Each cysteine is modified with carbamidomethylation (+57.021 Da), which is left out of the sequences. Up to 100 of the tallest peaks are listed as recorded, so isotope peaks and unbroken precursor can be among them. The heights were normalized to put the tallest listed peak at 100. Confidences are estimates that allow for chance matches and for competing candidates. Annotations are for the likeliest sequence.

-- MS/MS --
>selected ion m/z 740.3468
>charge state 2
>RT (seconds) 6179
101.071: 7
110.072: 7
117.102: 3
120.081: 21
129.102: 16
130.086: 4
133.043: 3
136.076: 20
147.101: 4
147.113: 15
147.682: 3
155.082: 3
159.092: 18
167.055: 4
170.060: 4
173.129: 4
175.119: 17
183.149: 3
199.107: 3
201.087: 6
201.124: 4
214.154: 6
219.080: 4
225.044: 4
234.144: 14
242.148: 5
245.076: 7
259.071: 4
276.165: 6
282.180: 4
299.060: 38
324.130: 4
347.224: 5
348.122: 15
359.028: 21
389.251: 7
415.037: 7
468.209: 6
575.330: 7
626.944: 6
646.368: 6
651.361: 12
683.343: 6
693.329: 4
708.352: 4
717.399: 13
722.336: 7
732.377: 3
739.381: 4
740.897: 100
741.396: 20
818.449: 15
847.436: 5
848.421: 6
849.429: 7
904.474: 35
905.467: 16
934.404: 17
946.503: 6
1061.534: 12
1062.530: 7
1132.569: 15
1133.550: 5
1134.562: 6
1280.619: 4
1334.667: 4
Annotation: y1+ +R at 175.12, y2+ +T at 276.17, y3+ +L at 389.25, y4+ +W at 575.33, y5+ +A at 646.37, y6+ +A at 717.40, y7+ +T at 818.45, y8+ +Q at 946.50, y9+ +D at 1061.53, y10+ +A at 1132.57, b2+ +AE at 201.09, b3+ +M[Oxidation] at 348.12, precursor-CH4SO++ at 708.35, imm(Q) at 101.07, imm(W) at 159.09, y9+ isotope at 1062.53
Proposed sequence: AEM[Oxidation]ADQTAAWLTR
Certainty: 99%
Lower-ranked matches: none close
Mods: oxidation on M3 | Molecular formula: C62H98N18O22S | Calculated monoisotopic mass: 1478.6824 Da | Precursor mass error: -2.2 ppm | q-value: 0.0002 | Order not fixed by the main ion series: A1-E2

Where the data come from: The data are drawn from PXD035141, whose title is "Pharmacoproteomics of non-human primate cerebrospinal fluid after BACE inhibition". In terms of species, the sample is from Macaca mulatta. The sample: material: cerebrospinal fluid. The peptides result from digestion with trypsin. MS instrument: Q Exactive | fragmentation: HCD.